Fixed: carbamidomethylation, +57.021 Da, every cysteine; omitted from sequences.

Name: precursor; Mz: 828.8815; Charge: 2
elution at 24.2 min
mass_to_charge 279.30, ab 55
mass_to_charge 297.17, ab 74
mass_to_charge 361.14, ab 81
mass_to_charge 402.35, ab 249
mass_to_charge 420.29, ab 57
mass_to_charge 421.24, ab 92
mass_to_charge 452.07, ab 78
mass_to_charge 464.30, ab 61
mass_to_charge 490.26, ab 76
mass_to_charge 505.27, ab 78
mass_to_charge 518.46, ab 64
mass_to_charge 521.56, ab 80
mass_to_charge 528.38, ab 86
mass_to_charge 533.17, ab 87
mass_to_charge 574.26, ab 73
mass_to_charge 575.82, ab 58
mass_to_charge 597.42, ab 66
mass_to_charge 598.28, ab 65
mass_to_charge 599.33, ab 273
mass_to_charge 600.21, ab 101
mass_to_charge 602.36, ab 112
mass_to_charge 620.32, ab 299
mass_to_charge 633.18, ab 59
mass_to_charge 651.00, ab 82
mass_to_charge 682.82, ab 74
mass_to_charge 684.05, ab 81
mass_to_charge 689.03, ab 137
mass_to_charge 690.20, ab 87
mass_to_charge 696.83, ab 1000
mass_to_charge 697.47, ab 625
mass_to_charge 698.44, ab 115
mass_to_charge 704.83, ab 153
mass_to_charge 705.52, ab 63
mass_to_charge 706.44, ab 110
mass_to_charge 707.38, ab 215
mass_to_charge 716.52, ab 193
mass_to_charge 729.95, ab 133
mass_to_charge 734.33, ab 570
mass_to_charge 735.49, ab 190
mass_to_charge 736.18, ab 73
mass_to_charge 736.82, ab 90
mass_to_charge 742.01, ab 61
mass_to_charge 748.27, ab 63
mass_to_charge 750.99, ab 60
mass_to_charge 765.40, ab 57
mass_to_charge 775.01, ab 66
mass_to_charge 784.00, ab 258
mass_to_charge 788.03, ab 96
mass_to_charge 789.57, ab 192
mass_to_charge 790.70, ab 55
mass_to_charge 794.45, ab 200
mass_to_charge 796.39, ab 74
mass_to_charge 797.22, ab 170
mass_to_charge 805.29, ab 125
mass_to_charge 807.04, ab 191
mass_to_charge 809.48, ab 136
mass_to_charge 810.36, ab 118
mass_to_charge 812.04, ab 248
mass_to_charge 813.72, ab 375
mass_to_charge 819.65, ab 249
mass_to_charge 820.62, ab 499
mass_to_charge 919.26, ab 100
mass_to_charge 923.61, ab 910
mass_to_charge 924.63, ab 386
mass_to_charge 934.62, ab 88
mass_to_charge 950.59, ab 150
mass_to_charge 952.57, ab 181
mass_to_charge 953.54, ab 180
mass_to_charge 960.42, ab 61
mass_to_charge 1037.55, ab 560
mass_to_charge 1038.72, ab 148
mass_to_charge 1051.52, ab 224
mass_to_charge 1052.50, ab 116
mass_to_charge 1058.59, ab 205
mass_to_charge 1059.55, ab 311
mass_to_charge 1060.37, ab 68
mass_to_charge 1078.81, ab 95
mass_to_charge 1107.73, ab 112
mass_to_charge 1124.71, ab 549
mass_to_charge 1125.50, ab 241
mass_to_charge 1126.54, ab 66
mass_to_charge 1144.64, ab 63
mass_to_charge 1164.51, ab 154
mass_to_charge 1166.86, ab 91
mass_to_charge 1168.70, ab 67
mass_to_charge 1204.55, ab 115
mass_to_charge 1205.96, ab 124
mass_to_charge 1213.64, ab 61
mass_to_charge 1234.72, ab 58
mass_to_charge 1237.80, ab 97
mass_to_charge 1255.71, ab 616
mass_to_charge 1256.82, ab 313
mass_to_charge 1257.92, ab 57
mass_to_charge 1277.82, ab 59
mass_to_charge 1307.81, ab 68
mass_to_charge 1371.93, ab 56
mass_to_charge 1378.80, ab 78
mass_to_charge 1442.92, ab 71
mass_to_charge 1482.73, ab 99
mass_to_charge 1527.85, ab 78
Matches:
#1 TYHMSNPQVFYNR, firm, 99%
Intensity explained: 42%
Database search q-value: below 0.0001
Identified fragments: 599.33 (y4), 923.61 (y7), 1037.55 (y8), 1124.71 (y9), 1255.71 (y10), 696.83 (y11++), 402.35 (b3), 533.17 (b4), 620.32 (b5), 734.33 (b6), 1058.59 (b9), 1482.73 (b12), 809.48 (y6-NH3), 602.36 (b5-H2O), 716.52 (b6-H2O), 505.27 (a4), 600.21 (y4 isotope), 735.49 (b6 isotope), 924.63 (y7 isotope), 1038.72 (y8 isotope), 1256.82 (y10 isotope)

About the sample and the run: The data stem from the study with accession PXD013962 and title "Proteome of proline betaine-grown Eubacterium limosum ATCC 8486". The biological material was derived from Eubacterium limosum. Anaerobic cultures harvested at OD600 0.45; cryogrinding, RIPA and urea/thiourea lysis, TCA precipitation, trypsin digestion; 2D LC (high-pH C18, 8 fractions, then low-pH C18) on Orbitrap Fusion with CID/ETD ion-trap MS2. Sample details: strain: ATCC 8486; material: cells; medium: defined medium with 50 mM proline betaine; treatment: growth substrate proline betaine. Digestion was done with trypsin. Data acquired on Orbitrap Fusion. The fragment scans are low resolution (about ±0.5 m/z).